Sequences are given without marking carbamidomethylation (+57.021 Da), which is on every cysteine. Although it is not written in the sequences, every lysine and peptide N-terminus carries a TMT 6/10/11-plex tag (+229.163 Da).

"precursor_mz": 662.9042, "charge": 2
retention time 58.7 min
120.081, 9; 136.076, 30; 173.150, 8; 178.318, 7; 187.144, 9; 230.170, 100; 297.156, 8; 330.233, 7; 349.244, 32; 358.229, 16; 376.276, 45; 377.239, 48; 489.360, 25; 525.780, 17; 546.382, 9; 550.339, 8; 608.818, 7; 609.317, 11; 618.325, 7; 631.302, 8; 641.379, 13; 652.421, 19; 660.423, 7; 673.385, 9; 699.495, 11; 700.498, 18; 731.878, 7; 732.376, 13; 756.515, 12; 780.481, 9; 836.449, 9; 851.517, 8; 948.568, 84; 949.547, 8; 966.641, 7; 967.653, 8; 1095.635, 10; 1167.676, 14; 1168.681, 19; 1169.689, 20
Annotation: 120.081 -> Imm-F; 136.076 -> Imm-Y; 230.170 -> cleaved tag; 297.156 -> PAQ internal; 349.244 -> a(1); 376.276 -> y(1); 377.239 -> b(1); 489.360 -> y(2); 652.421 -> y(3); 673.385 -> b(4); 780.481 -> y(4); 836.449 -> b(5); 851.517 -> y(5); 948.568 -> y(6)
Ranking:
1. FPAQYLK [high, 99%]
Modified residues: only the fixed ones
Chemical formula: C59[13C]8H103N11[15N]2O14
Calculated mass: 1323.7957 Da
Bond coverage: 6 of 6
Protein's organism: Homo sapiens
Residues the ladder does not order: none

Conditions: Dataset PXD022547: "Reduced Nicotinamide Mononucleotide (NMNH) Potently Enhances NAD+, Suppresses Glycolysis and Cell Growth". This sample is of Homo sapiens origin. The sample: material: cultured cells. Proteins were digested with trypsin. Mass spectrometer Orbitrap Fusion Lumos, fragmentation HCD.